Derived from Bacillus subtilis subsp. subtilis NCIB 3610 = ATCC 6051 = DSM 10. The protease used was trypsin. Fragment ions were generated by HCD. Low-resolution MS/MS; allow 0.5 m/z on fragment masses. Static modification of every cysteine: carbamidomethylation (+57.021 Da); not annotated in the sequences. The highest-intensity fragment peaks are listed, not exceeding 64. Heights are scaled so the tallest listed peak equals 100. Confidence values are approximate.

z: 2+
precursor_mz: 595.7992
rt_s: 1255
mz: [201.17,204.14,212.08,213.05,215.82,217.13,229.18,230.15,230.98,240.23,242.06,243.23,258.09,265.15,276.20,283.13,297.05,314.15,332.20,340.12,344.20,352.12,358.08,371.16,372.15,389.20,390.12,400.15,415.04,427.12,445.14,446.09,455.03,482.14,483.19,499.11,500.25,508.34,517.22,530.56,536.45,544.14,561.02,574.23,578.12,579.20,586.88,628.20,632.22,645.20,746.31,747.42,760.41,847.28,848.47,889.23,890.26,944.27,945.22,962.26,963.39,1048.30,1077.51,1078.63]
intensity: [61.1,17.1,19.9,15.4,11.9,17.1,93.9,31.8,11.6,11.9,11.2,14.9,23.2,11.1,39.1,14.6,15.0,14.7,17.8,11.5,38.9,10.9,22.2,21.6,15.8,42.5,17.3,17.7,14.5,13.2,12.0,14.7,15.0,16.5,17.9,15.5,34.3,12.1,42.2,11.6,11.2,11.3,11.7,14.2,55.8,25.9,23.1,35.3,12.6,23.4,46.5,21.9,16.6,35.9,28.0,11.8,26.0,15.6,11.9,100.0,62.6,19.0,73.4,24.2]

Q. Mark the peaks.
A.
276.20 → y2
389.20 → y3
517.22 → y4
645.20 → y5
746.31 → y6
847.28 → y7
962.26 → y8
1077.51 → y9
229.18 → b2
344.20 → b3
445.14 → b4
258.09 → y2-H2O
371.16 → y3-H2O
427.12 → b4-H2O
201.17 → a2
586.88 → prec-H2O(2+)
747.42 → y6+i
963.39 → y8+i
1078.63 → y9+i

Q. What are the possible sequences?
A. LDDTTQQIEK (0.99)